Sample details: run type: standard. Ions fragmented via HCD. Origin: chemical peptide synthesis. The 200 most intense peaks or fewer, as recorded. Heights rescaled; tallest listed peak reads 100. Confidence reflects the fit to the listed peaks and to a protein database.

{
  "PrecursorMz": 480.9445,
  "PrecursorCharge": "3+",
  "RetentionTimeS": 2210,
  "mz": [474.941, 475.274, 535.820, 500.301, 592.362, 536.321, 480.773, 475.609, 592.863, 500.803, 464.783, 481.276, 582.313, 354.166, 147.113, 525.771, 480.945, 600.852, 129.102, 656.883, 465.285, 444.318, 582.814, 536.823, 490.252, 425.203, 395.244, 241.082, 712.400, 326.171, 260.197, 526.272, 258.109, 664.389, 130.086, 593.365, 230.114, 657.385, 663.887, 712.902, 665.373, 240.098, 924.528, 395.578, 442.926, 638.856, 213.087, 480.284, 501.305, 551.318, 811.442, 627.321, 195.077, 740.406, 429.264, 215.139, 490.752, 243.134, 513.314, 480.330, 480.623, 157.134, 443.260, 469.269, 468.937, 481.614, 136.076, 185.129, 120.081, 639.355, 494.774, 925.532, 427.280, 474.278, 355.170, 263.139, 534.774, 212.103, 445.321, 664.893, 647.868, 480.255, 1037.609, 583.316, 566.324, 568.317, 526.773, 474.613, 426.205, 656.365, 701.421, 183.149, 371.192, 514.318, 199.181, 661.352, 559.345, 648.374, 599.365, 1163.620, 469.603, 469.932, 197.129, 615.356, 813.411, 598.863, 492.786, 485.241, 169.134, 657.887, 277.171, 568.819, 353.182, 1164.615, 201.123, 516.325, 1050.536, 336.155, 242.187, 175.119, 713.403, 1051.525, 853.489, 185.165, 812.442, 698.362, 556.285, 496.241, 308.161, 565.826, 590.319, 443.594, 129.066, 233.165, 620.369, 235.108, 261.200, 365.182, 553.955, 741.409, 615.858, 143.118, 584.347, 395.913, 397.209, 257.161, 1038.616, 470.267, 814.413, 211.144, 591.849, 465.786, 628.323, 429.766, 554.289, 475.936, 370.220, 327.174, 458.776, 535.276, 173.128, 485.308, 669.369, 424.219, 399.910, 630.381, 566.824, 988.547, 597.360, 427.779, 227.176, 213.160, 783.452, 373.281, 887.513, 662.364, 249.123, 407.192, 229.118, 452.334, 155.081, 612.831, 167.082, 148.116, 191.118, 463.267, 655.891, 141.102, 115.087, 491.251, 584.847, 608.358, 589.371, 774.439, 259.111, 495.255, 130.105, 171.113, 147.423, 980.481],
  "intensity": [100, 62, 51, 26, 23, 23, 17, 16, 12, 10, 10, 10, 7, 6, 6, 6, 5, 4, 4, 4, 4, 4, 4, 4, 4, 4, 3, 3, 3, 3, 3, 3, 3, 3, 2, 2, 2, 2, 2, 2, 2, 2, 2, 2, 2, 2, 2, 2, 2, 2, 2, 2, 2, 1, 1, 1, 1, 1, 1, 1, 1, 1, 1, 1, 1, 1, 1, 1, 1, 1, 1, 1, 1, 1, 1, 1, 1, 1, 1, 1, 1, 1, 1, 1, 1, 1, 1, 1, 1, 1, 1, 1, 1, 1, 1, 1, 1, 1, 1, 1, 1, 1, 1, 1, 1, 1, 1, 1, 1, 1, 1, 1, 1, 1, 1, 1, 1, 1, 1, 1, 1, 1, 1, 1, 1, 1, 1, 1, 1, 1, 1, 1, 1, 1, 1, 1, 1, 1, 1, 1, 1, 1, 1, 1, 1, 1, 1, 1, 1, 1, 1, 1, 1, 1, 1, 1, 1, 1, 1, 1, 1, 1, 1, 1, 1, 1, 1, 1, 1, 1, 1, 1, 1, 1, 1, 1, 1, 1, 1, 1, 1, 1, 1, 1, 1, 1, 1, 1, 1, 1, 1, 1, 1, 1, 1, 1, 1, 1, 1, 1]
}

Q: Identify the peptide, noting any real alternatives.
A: QEIAAARAADALLK
ID confidence: 0.99

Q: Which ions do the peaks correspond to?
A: y1-H2O (129.10), y1-NH3 (130.09), y1-H2O M+1 (130.11), y1 (147.11), y1 M+1 (148.12), internal IA-CO (157.13), internal IA (185.13), internal LL-CO (199.18), internal EI-CO (215.14), internal LL (227.18), a2 (230.11), b2-H2O (240.10), b2-NH3 (241.08), y2-H2O (242.19), internal EI (243.13), b2 (258.11), b2 M+1 (259.11), y2 (260.20), y2 M+1 (261.20), b3-H2O (353.18), b3-NH3 (354.17), b3-NH3 M+1 (355.17), internal AAAR (370.22), b3 (371.19), y3 (373.28), y12+++ (395.24), y12+++ M+1 (395.58), y12+++ M+2 (395.91), b4-H2O (424.22), b4-NH3 (425.20), b4-NH3 M+1 (426.21), y8++ (429.26), y8++ M+1 (429.77), y4 (444.32), y4 M+1 (445.32), y9++ (464.78), y9++ M+1 (465.29), y9++ M+2 (465.79), p-H2O+++ (474.94), p-H2O+++ M+1 (475.27), p-H2O+++ M+2 (475.61), p+++ (480.95), b10-H2O++ (490.25), b10-H2O++ M+1 (490.75), b10-H2O++ M+2 (491.25), b5-H2O (495.26), b5-NH3 (496.24), y10++ (500.30), y10++ M+1 (500.80), y10++ M+2 (501.31), b11-H2O++ (525.77), b11-H2O++ M+1 (526.27), b11-H2O++ M+2 (526.77), b11++ (534.77), b11++ M+1 (535.28), y11++ (535.82), y11++ M+1 (536.32), y11++ M+2 (536.82), y5 (559.35), b12-H2O++ (582.31), b12-H2O++ M+1 (582.81), b12-H2O++ M+2 (583.32), y12++ (592.36), y12++ M+1 (592.86), y12++ M+2 (593.37), y6 (630.38), b13-H2O++ (638.86), b13-H2O++ M+1 (639.36), y13++ (656.88), y13++ M+1 (657.39), y13++ M+2 (657.89), y7 (701.42), b7 (740.41), b7 M+1 (741.41), a8 (783.45), b8 (811.44), b8 M+1 (812.44), b10-NH3 (980.48), b11-H2O (1050.54), b11-NH3 (1051.53), b12-H2O (1163.62), b12-H2O M+1 (1164.62)